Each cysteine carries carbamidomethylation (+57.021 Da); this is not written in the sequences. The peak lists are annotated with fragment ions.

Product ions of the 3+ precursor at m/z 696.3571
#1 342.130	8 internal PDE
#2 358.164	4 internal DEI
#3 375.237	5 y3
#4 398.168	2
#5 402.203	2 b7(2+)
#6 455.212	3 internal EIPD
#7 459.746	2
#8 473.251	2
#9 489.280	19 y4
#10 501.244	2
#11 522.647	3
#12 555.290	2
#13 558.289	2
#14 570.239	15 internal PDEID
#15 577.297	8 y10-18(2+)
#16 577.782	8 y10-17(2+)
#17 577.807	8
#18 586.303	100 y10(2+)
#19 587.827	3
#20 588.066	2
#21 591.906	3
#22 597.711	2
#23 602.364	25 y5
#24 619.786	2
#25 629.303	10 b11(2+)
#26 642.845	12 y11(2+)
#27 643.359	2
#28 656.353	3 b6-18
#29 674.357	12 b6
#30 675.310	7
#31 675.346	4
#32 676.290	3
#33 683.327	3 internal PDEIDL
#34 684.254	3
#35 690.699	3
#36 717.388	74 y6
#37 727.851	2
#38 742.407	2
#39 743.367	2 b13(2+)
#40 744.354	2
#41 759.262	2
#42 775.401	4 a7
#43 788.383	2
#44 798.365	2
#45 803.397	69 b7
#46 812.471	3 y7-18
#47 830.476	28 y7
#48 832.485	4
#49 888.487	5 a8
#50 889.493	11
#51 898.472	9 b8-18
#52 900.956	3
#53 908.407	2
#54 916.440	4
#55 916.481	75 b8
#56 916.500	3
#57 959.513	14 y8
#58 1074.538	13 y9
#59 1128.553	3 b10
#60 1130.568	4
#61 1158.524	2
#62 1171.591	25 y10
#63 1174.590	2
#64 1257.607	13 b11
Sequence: KIDVSMEIPDEIDLNSLR
Confidence: 0.50
Alternatives: KLDVSMEIPDEIDLNSLR (confidence 0.50)
Precursor neutral mass: 2086.049 Da

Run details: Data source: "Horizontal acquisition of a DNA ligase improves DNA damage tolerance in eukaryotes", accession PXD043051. organism=Adineta vaga. Conditions of this sample: material: whole animal soluble protein extract. Cleaved with trypsin. Measured on timsTOF Pro.